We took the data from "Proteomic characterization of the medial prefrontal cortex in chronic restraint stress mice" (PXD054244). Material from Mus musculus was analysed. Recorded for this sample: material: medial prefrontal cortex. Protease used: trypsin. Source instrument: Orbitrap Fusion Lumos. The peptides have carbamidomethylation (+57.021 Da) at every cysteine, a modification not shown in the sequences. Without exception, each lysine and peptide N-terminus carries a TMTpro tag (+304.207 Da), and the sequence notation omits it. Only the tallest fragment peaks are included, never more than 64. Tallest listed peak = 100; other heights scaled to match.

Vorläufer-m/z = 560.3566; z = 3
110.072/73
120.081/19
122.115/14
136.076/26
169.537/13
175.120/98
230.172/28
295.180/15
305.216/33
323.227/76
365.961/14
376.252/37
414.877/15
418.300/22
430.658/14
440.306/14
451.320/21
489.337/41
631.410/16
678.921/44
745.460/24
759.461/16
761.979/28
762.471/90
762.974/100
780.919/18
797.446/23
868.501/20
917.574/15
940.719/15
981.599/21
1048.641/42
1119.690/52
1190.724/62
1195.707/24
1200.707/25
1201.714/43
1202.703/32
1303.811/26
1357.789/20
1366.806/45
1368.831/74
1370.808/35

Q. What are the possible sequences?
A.
  ALAAAERLQK (95%)

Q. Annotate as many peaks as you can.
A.
mz,ion
305.216,tag ion
376.252,b1+
451.320,y1+
489.337,b2+
631.410,b4+
1048.641,y6+
1119.690,y7+
1190.724,y8+
1303.811,y9+

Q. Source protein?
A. Ubiquitin-like modifier-activating enzyme ATG7 (Atg7, Q9D906), residues 410 to 419.

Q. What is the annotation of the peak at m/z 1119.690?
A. m/z 1119.690 = y7+; the last 7 residues (AAERLQK), charge 1+.